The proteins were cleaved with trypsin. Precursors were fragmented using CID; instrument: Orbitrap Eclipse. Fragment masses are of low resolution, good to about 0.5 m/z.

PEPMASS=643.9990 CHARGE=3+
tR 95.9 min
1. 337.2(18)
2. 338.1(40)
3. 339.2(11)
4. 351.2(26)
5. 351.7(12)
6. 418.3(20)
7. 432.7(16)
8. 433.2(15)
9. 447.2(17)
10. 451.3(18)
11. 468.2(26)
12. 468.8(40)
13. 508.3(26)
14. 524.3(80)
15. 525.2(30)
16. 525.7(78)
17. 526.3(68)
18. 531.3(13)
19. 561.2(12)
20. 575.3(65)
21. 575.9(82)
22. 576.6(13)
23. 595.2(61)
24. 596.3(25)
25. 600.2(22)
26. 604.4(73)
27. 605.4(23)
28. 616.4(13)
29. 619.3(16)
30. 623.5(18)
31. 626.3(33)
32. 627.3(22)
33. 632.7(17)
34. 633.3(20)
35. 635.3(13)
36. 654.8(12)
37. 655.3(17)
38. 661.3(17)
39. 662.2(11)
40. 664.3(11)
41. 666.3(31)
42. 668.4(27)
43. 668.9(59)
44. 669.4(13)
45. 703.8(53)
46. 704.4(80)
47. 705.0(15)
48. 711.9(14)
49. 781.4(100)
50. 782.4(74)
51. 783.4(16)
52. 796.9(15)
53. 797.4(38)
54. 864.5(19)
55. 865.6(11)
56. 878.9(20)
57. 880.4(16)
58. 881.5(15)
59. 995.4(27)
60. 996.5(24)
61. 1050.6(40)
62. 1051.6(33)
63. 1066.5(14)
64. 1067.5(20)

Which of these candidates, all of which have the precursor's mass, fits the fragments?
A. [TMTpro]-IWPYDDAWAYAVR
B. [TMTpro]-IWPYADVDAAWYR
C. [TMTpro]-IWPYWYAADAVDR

[TMTpro]-IWPYADVDAAWYR (B). b and y ion matches: 6 for A, 13 for B and 8 for C.

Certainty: secure, 99%
Assigned peaks:
338.1	y2
418.3	b1
524.3	y3
525.2	y3 M+1
525.7	b6^2
575.3	b7^2
595.2	y4
596.3	y4 M+1
604.4	b2
605.4	b2 M+1
633.3	b8^2
664.3	y11^2
666.3	y5
668.4	b9^2
704.4	b10^2
781.4	y6
796.9	b11^2
864.5	b4
865.6	b4 M+1
878.9	b12^2
880.4	y7
995.4	y8
1050.6	b6
1051.6	b6 M+1
1066.5	y9